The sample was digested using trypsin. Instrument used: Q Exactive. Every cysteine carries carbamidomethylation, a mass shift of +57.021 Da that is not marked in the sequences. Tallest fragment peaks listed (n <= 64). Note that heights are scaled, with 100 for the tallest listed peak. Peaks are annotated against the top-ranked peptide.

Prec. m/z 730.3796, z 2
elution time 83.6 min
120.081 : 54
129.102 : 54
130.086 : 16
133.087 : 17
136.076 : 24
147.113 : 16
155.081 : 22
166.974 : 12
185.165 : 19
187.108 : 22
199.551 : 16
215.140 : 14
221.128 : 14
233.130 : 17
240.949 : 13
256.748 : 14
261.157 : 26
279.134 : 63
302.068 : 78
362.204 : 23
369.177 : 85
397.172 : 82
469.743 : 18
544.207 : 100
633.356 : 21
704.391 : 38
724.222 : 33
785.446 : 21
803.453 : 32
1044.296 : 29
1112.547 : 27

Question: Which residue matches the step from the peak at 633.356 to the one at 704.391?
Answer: The spacing comes out at 71.035. That corresponds to alanine (A), residue mass 71.037.

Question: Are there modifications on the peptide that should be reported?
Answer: Yes, it bears cyclisation to pyroglutamate on the N-terminus and oxidation on M5.

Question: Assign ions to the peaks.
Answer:
* 147.113 = y1
* 261.157 = y2
* 362.204 = y3
* 633.356 = y6
* 704.391 = y7
* 397.172 = b4
* 544.207 = b5
* 129.102 = y1-H2O
* 130.086 = y1-NH3
* 785.446 = y8-H2O
* 155.081 = a2
* 369.177 = a4

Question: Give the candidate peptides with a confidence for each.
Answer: (pyro)-QADVM(ox)IVAGTLTNK
Certainty: very strong

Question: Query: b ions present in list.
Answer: b4 and b5.